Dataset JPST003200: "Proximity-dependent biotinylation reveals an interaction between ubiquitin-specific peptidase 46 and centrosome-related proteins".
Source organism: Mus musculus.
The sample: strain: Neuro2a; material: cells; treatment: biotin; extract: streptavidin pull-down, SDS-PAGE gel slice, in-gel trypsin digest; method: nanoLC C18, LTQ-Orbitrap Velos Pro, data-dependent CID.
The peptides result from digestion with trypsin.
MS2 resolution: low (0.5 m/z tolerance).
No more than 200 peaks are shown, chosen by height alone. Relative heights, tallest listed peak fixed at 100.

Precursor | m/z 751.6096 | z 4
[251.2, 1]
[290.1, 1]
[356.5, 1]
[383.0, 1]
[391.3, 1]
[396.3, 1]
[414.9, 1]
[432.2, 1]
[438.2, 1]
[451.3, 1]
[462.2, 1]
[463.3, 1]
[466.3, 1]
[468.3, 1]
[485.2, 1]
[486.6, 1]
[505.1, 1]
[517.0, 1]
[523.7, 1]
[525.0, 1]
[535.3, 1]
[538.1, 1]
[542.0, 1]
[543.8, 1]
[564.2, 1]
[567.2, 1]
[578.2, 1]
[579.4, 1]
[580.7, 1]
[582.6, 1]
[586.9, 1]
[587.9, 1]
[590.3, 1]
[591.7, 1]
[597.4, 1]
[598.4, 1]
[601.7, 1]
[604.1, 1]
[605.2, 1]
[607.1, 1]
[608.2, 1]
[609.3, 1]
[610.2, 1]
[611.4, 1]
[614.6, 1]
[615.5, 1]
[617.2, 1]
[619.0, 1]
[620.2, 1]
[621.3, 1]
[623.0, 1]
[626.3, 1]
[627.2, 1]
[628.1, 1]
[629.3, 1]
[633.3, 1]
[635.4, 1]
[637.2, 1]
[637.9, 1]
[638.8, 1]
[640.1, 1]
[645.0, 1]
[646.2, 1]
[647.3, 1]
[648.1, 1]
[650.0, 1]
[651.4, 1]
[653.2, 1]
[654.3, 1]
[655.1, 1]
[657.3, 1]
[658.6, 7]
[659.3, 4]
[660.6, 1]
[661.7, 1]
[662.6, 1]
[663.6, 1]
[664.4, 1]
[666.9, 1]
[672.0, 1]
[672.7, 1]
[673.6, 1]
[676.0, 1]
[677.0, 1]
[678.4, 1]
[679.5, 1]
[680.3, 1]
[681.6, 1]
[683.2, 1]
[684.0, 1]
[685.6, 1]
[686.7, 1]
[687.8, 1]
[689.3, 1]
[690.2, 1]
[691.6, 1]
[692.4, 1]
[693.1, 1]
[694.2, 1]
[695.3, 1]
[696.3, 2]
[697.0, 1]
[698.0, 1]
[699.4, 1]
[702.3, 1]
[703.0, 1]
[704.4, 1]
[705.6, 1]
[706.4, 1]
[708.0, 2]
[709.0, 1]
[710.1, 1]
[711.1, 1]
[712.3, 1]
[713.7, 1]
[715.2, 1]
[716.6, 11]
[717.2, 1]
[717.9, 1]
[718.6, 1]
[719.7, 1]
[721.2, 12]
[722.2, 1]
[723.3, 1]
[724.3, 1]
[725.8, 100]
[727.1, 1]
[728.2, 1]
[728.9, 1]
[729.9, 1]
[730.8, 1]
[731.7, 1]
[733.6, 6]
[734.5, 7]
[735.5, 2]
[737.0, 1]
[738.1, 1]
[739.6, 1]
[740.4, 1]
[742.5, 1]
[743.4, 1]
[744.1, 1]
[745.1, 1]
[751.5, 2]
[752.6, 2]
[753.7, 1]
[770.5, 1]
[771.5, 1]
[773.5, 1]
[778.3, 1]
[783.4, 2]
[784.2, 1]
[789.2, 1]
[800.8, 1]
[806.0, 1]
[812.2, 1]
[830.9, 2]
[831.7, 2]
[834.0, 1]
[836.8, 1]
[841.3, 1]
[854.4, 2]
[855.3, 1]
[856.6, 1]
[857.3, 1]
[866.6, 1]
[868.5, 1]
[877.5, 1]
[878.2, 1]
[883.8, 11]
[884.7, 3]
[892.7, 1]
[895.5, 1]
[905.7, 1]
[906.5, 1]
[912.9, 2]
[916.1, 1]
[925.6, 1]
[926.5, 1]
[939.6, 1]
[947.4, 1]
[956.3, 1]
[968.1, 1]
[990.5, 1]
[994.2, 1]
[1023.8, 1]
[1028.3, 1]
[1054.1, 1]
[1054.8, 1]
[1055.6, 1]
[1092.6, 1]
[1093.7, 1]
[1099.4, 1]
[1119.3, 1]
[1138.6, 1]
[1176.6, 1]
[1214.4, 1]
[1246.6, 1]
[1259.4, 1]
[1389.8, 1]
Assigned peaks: -
Suggested sequence: unknown
Measured neutral mass: 3002.409 Da